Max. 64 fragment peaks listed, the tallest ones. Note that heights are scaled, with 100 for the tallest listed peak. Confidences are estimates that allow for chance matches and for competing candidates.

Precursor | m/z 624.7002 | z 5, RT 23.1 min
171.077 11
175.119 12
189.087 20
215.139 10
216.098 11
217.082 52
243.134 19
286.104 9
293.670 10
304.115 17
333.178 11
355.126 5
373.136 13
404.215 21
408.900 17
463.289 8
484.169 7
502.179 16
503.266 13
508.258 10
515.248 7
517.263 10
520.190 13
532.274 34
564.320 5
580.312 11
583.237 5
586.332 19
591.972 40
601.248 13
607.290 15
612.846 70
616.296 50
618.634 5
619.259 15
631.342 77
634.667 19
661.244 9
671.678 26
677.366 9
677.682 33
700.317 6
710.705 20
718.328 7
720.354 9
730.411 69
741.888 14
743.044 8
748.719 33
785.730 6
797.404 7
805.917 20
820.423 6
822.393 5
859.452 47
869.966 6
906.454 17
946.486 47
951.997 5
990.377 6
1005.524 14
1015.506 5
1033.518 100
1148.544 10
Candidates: {"NTNSEDSQNVEYKQEEPSDQQRPLKR": 0.99}
Calculated monoisotopic mass: 3118.4552 Da
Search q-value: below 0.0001
Precursor neutral mass: 3118.465 Da
Assignments: 612.846 = y10++, 748.719 = y18+++, 677.682 = y16+++, 710.705 = y17+++, 805.917 = y13++, 634.667 = y15+++, 408.900 = y10+++, 741.888 = y12++, 175.119 = y1+, 580.312 = y14+++, 216.098 = b2+, 677.366 = y11++, 661.244 = b6+, 463.289 = y7++, 797.404 = y13-NH3++, 515.248 = int KQEE, 990.377 = b9+, 869.966 = y14++, 820.423 = y20+++, 564.320 = y9++
Apparently also in the isolation window: TDSSEVVQAGEK/2 at m/z 625.30, with 217.082 = b2+, 304.115 = b3+, 333.178 = y3+, 404.215 = y4+, 520.190 = b5+, 532.274 = y5+, 619.259 = b6+, 631.342 = y6+, 718.328 = b7+, 730.411 = y7+, 859.452 = y8+, 946.486 = y9+, 1033.518 = y10+, 1148.544 = y11+

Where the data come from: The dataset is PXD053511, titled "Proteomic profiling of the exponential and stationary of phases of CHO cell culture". The material is from Cricetulus griseus. Conditions of this sample: strain: CHO-K1GS (non-antibody producing); material: cell pellet; medium: CD FortiCHO with 4 mM L-glutamine; treatment: cycloheximide before harvest; dose: 100 µg/ml for 5 min; time: 96 h (exponential phase). Proteolysis was carried out with trypsin. MS instrument: Orbitrap Eclipse | fragmentation: HCD.